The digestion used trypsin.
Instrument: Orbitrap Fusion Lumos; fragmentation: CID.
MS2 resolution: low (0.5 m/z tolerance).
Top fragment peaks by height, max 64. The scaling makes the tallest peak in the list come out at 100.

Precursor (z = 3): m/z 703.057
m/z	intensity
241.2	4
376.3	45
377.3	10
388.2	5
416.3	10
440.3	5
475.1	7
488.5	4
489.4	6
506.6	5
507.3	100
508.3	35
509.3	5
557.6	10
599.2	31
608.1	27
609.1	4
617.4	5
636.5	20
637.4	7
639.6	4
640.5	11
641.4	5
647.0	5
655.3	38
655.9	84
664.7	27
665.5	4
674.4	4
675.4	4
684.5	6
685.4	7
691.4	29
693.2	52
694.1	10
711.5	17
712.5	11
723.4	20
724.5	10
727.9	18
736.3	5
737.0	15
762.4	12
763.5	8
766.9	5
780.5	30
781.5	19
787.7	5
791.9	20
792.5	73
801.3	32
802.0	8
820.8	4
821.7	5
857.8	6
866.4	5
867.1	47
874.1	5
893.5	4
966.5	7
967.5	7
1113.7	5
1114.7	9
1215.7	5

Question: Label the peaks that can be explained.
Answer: y1 +K[TMT6plex] = 376.3, y2 +M = 507.3, y3 +E = 636.5, y4 +S = 723.4, y5 +G = 780.5, y6 +L = 893.5, b2 +[TMT6plex]-PI = 440.3, b4 +AE = 640.5, b5 +A = 711.5, b8 +PSA = 966.5, b9 +F = 1113.7, b9++ = 557.6, b10++ +T = 608.1, b11++ +L = 664.7, b12++ +G = 693.2, b14++ +SE = 801.3, b15++ +M = 866.4, y2-H2O = 489.4, y5-H2O = 762.4, b10-H2O++ = 599.2, b11-H2O++ = 655.3, b14-H2O++ = 791.9, y1 M+1 = 377.3, y2 M+1 = 508.3, y3 M+1 = 637.4, y4 M+1 = 724.5, y5 M+1 = 781.5

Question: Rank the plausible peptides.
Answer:
  [TMT6plex]-PIAEAPSAFTLGSEMK[TMT6plex], 99%

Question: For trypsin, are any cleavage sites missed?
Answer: Zero missed sites.

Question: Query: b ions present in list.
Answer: b2, b4, b5, b8, b9, b10, b11, b12, b14 and b15.